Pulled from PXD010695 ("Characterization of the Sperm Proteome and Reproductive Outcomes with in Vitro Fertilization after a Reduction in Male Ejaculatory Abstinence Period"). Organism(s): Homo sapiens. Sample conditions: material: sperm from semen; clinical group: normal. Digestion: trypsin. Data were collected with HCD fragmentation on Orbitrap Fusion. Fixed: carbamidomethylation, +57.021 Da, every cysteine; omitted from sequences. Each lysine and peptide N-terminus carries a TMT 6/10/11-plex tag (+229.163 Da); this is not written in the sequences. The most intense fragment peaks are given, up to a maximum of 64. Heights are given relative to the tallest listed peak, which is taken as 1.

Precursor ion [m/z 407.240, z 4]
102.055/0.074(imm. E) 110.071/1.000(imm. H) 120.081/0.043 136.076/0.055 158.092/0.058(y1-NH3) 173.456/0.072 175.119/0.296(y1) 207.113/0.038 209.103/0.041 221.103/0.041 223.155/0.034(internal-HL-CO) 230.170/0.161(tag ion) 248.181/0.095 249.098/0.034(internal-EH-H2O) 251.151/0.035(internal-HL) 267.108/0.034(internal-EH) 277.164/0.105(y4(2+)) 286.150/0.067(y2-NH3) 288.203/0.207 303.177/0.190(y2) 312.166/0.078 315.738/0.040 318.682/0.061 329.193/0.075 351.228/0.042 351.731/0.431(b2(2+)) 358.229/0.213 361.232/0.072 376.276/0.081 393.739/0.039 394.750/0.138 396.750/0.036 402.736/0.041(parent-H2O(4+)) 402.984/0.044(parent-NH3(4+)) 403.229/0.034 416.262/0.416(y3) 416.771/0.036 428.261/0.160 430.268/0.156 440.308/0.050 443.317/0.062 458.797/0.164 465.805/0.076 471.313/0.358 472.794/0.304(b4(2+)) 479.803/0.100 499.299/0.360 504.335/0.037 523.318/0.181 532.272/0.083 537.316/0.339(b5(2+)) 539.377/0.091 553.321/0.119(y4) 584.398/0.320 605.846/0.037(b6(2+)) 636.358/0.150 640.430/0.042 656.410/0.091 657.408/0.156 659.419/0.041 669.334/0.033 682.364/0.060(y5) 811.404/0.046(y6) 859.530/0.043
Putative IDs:
#1 KDIEEHLQR (prob. 0.99)
Chemical formula: C65[13C]8H122N18[15N]2O21
Theoretical neutral mass: 1624.9302 Da
Matched intensity: 48%
From protein: E3 ubiquitin-protein ligase CHIP (STUB1, Q9UNE7)
Location: 255-263
Species: Homo sapiens
Observed mass: 1624.931 Da